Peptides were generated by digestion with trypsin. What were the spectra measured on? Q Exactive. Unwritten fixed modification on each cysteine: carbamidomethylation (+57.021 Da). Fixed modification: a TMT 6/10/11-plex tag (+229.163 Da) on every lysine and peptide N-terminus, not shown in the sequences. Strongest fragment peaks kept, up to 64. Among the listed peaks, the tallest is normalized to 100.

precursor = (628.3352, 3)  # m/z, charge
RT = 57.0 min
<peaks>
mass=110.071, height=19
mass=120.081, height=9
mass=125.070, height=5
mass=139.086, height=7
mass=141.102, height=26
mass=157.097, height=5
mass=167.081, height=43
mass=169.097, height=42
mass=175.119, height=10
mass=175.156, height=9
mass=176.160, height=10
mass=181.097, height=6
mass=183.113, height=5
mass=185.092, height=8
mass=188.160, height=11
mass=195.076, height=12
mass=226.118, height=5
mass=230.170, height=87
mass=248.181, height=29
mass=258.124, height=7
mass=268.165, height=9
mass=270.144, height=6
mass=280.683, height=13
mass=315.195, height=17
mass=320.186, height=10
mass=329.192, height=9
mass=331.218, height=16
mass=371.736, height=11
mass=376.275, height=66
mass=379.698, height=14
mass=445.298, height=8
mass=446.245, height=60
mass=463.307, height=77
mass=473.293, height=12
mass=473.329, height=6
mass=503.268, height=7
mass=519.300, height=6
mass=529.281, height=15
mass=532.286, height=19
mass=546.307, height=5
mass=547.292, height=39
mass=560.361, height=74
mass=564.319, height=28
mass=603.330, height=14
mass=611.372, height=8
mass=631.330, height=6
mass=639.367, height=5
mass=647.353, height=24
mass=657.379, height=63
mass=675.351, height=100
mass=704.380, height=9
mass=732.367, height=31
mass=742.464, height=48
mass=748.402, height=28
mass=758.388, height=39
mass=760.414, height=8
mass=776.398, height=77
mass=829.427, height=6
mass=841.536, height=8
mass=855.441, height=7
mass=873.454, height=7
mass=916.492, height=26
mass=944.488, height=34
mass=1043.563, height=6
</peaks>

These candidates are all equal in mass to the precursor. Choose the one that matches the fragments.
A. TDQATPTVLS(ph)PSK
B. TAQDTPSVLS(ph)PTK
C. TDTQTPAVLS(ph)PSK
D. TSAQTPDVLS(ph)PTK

TDTQTPAVLS(ph)PSK, labeled C.

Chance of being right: 99%
Annotation:
376.275 y_1
463.307 y_2
560.361 y_3
280.683 y_3(2+)
331.218 b_1
446.245 b_2
547.292 b_3
675.351 b_4
776.398 b_5
873.454 b_6
944.488 b_7
1043.563 b_8
445.298 y_2-18
315.195 y_4-98(2+)
742.464 y_5-98
371.736 y_5-98(2+)
841.536 y_6-98
529.281 b_3-18
758.388 b_5-18
855.441 b_6-18
519.300 a_3
647.353 a_4
748.402 a_5
916.492 a_7
141.102 PA-28 internal
157.097 PS-28 internal
167.081 PS-18 internal
169.097 PA internal
185.092 PS internal
268.165 PAV internal
270.144 TPA internal
230.170 cleaved tag